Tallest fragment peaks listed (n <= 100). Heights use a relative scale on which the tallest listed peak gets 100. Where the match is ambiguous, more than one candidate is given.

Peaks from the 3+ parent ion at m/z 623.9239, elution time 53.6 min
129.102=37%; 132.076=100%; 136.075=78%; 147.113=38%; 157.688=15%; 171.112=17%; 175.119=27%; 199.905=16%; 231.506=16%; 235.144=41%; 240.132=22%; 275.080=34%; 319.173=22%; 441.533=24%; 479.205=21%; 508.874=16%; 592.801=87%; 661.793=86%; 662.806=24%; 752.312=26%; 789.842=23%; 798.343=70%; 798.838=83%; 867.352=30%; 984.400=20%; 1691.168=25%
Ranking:
- NC(cam)DGTPTEKDC(cam)LC(cam)SGR, 90%
Theoretical neutral mass: 1868.7451 Da
Error: +2.5 ppm
Bonds covered: 7 of 15
Protein match: Fructose-1,6-bisphosphatase isozyme 2 (TRIADDRAFT_37385, B3RSK4)
Observed mass: 1868.750 Da
Order not fixed by the main ion series: N1-C2, D3-T5, P6-K9, C11-L12, S14-G15
Ions assigned:
175.12 → y1
275.08 → b2
319.17 → y3
479.21 → y4
661.79 → y11^2
752.31 → y6
789.84 → y14-NH3^2
798.34 → y14^2
798.84 → y14^2 13C
867.35 → y7

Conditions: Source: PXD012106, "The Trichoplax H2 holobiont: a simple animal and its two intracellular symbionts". Sampled organism(s): Trichoplax sp. H2. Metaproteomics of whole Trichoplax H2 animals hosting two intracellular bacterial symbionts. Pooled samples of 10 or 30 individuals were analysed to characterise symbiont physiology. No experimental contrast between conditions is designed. The sample: material: whole animals. Digestion: trypsin. Fragment spectra were generated by HCD and measured on Q Exactive.